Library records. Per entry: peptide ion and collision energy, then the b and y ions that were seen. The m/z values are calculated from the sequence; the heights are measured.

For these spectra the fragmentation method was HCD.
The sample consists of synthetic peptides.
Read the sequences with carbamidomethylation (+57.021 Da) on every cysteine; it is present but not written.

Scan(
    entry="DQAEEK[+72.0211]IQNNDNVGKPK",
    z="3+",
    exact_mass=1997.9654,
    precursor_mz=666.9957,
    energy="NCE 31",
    data=[(147.113, 130, "y1"), (215.145, 44, "y4^2"), (244.093, 1000, "b2"), (244.166, 684, "y2"), (315.130, 341, "b3"), (372.261, 58, "y3"), (429.282, 175, "y4"), (444.173, 69, "b4"), (493.257, 39, "y9^2"), (528.350, 22, "y5"), (557.286, 27, "y10^2"), (573.215, 69, "b5"), (613.828, 56, "y11^2"), (642.393, 142, "y6"), (713.886, 82, "y12^2"), (757.420, 51, "y7"), (773.331, 73, "b6"), (778.407, 127, "y13^2"), (842.929, 222, "y14^2"), (878.447, 220, "y15^2"), (985.506, 280, "y9"), (1014.474, 16, "b8"), (1113.565, 62, "y10"), (1226.649, 127, "y11")]
)

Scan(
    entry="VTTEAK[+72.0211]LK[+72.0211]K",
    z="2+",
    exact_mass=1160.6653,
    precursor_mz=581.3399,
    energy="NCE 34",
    data=[(147.113, 269, "y1"), (201.123, 309, "b2"), (302.171, 24, "b3"), (330.718, 17, "y4^2"), (347.229, 585, "y2"), (366.237, 21, "y5^2"), (408.229, 26, "b7^2"), (431.214, 15, "b4"), (460.313, 352, "y3"), (481.282, 59, "y7^2"), (502.251, 101, "b5"), (660.429, 301, "y4"), (702.367, 27, "b6"), (731.466, 680, "y5"), (815.451, 42, "b7"), (860.509, 437, "y6"), (961.556, 1000, "y7"), (1062.604, 378, "y8")]
)

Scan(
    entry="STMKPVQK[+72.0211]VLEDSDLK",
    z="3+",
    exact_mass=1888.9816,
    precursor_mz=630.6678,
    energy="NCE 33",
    data=[(147.113, 164, "y1"), (189.087, 160, "b2"), (260.197, 322, "y2"), (320.127, 19, "b3"), (375.224, 64, "y3"), (386.705, 21, "b7^2"), (410.208, 19, "y7^2"), (448.222, 51, "b4"), (462.256, 184, "y4"), (486.763, 237, "b8^2"), (545.275, 25, "b5"), (577.283, 284, "y5"), (644.344, 131, "b6"), (706.325, 462, "y6"), (721.891, 64, "y12^2"), (772.402, 218, "b7"), (785.938, 42, "y13^2"), (819.409, 1000, "y7"), (851.458, 33, "y14^2"), (918.478, 427, "y8"), (972.518, 215, "b8"), (1071.587, 45, "b9"), (1118.594, 145, "y9"), (1246.652, 26, "y10"), (1442.774, 53, "y12")]
)

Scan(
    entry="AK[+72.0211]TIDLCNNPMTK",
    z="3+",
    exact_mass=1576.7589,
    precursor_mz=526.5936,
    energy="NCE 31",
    data=[(147.113, 854, "y1"), (238.631, 98, "y4^2"), (248.160, 728, "y2"), (272.160, 931, "b2"), (295.652, 19, "y5^2"), (373.208, 507, "b3"), (437.721, 224, "b7^2"), (476.254, 551, "y4"), (486.292, 172, "b4"), (551.763, 23, "b9^2"), (590.297, 424, "y5"), (601.319, 1000, "b5"), (653.810, 34, "y11^2"), (704.340, 920, "y6"), (714.403, 109, "b6"), (753.868, 165, "y12^2"), (1092.481, 23, "y9"), (1330.613, 18, "b11")]
)

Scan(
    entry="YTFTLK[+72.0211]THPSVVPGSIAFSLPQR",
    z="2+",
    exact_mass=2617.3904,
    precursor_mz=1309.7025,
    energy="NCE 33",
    data=[(175.119, 157, "y1"), (400.230, 135, "y3"), (513.234, 83, "b4"), (818.452, 85, "y7"), (846.465, 71, "y16^2"), (927.482, 62, "b7"), (997.047, 70, "y18^2"), (1064.541, 198, "b8"), (1104.113, 67, "y20^2"), (1172.642, 600, "y11"), (1271.711, 141, "y12"), (1446.763, 89, "b12"), (1457.811, 78, "y14"), (1554.864, 1000, "y15"), (1691.923, 159, "y16")]
)

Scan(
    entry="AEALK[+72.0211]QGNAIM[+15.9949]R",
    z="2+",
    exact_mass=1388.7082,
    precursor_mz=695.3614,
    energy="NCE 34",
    data=[(175.119, 427, "y1"), (201.087, 781, "b2"), (272.124, 984, "b3"), (322.154, 146, "y2"), (385.208, 219, "b4"), (503.261, 129, "y8^2"), (620.318, 219, "y5"), (677.340, 764, "y6"), (805.398, 1000, "y7"), (1005.515, 583, "y8")]
)

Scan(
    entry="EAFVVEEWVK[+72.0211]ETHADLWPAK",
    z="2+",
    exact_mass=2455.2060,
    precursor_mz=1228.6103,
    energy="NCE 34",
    data=[(147.113, 452, "y1"), (201.087, 606, "b2"), (218.150, 158, "y2"), (315.203, 1000, "y3"), (348.155, 571, "b3"), (447.224, 399, "b4"), (501.282, 151, "y4"), (729.393, 163, "y6")]
)

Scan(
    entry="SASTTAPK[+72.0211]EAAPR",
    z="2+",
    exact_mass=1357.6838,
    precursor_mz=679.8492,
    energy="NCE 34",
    data=[(159.076, 118, "b2"), (175.119, 215, "y1"), (246.108, 26, "b3"), (272.172, 82, "y2"), (343.209, 41, "y3"), (414.246, 72, "y4"), (420.732, 209, "y7^2"), (456.251, 35, "y8^2"), (543.289, 50, "y5"), (616.294, 9, "b7"), (743.405, 31, "y6"), (840.457, 1000, "y7"), (911.495, 322, "y8"), (1012.542, 218, "y9"), (1113.590, 62, "y10"), (1200.622, 64, "y11")]
)

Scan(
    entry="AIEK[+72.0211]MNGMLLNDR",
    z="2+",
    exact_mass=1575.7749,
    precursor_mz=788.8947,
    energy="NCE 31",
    data=[(175.119, 604, "y1"), (185.128, 801, "b2"), (290.146, 102, "y2"), (314.171, 231, "b3"), (380.189, 14, "b6^2"), (381.202, 19, "y6^2"), (404.189, 404, "y3"), (474.220, 16, "b8^2"), (514.287, 358, "b4"), (517.273, 408, "y4"), (532.255, 18, "y9^2"), (587.304, 27, "b10^2"), (630.357, 407, "y5"), (632.313, 71, "y10^2"), (645.328, 64, "b5"), (696.834, 12, "y11^2"), (759.371, 6, "b6"), (761.397, 229, "y6"), (818.419, 553, "y7"), (932.462, 957, "y8"), (1063.502, 1000, "y9"), (1173.601, 4, "b10"), (1263.618, 290, "y10"), (1392.661, 256, "y11"), (1402.671, 17, "b12")]
)

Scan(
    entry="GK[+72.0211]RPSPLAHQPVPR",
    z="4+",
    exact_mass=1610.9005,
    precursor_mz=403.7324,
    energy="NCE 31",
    data=[(136.589, 5, "y2^2"), (175.119, 304, "y1"), (186.124, 12, "y3^2"), (207.627, 141, "b3^2"), (234.650, 58, "y4^2"), (258.145, 149, "b2"), (272.172, 363, "y2"), (299.669, 241, "b5^2"), (338.866, 95, "y9^3"), (339.526, 32, "b9^3"), (348.195, 89, "b6^2"), (367.209, 161, "y6^2"), (382.212, 120, "b10^3"), (400.228, 39, "y11^3"), (402.727, 85, "y7^2"), (414.246, 285, "b3"), (440.256, 78, "b8^2"), (452.262, 57, "y12^3"), (459.269, 108, "y8^2"), (468.293, 1000, "y4"), (507.796, 305, "y9^2"), (508.785, 167, "b9^2"), (511.299, 7, "b4"), (551.312, 53, "y10^2"), (572.815, 30, "b10^2"), (596.352, 184, "y5"), (598.331, 215, "b5"), (695.383, 7, "b6"), (733.410, 66, "y6"), (804.448, 67, "y7"), (879.505, 129, "b8"), (917.532, 14, "y8")]
)

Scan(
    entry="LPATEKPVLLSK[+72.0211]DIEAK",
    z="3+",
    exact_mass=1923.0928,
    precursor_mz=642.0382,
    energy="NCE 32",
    data=[(147.113, 685, "y1"), (211.144, 551, "b2"), (218.150, 626, "y2"), (282.181, 125, "b3"), (288.155, 100, "y5^2"), (369.213, 36, "b7^2"), (388.213, 319, "y6^2"), (418.747, 450, "b8^2"), (431.729, 362, "y7^2"), (460.277, 328, "y4"), (475.289, 312, "b9^2"), (488.271, 77, "y8^2"), (512.271, 382, "b5"), (531.832, 96, "b10^2"), (575.304, 555, "y5"), (640.366, 214, "b6"), (706.922, 87, "y12^2"), (732.919, 198, "b13^2"), (737.419, 57, "b7"), (771.443, 10, "y13^2"), (775.420, 596, "y6"), (821.967, 631, "y14^2"), (836.488, 515, "b8"), (857.485, 807, "y15^2"), (862.452, 1000, "y7"), (906.012, 877, "y16^2"), (949.572, 590, "b9"), (975.536, 657, "y8"), (1062.656, 23, "b10"), (1088.620, 388, "y9"), (1187.688, 113, "y10"), (1284.741, 484, "y11")]
)

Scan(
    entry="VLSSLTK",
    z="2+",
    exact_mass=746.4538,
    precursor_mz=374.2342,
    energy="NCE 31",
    data=[(147.113, 422, "y1"), (213.160, 41, "b2"), (248.160, 447, "y2"), (300.192, 226, "b3"), (361.245, 88, "y3"), (387.224, 218, "b4"), (448.277, 1000, "y4"), (500.308, 33, "b5"), (601.356, 15, "b6")]
)

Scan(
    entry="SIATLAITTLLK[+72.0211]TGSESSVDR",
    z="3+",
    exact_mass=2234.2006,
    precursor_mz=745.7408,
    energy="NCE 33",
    data=[(175.119, 709, "y1"), (201.123, 580, "b2"), (272.160, 214, "b3"), (563.278, 712, "y5"), (692.321, 201, "y6"), (779.353, 188, "y7"), (836.374, 851, "y8"), (937.422, 1000, "y9"), (1137.538, 464, "y10"), (1250.622, 207, "y11"), (1464.754, 127, "y13")]
)